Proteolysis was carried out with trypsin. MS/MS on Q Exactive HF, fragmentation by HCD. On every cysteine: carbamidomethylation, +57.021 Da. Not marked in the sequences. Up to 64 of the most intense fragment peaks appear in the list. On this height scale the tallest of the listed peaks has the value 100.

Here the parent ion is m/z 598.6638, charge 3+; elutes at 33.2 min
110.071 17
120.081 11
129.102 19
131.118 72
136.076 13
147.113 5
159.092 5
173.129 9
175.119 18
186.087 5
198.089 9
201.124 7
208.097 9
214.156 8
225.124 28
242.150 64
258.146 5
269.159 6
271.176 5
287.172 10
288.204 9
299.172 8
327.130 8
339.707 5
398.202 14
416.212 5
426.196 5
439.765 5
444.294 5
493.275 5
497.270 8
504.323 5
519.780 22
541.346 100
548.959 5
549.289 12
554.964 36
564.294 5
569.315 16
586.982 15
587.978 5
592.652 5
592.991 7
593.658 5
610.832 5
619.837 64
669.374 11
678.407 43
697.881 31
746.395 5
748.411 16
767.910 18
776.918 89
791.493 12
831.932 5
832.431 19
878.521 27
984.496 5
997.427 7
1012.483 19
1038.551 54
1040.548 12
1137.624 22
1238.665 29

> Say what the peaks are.
175.12 -> y1 | 288.20 -> y2 | 444.29 -> y4 | 541.35 -> y5 | 271.18 -> y5^2 | 678.41 -> y6 | 339.71 -> y6^2 | 791.49 -> y7 | 878.52 -> y8 | 439.77 -> y8^2 | 1038.55 -> y9 | 519.78 -> y9^2 | 1137.62 -> y10 | 569.32 -> y10^2 | 1238.67 -> y11 | 619.84 -> y11^2 | 669.37 -> y12^2 | 697.88 -> y13^2 | 748.41 -> y14^2 | 776.92 -> y15^2 | 242.15 -> b2 | 299.17 -> b3 | 610.83 -> y11-H2O^2 | 767.91 -> y15-H2O^2 | 832.43 -> y16-NH3^2 | 225.12 -> b2-NH3 | 214.16 -> a2 | 592.99 -> prec-NH3^3 | 173.13 -> internal-VT-CO | 186.09 -> internal-QG | 201.12 -> internal-VT | 258.15 -> internal-TGV | 110.07 -> Imm-H

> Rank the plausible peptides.
LQGTGVTVCSLHPGVIR
Conf.: 99%

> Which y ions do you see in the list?
y1, y2, y4, y5, y6, y7, y8, y9, y10, y11, y12, y13, y14 and y15.

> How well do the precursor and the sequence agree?
That is an error of +4.3 ppm, since the calculated m/z is 598.6612.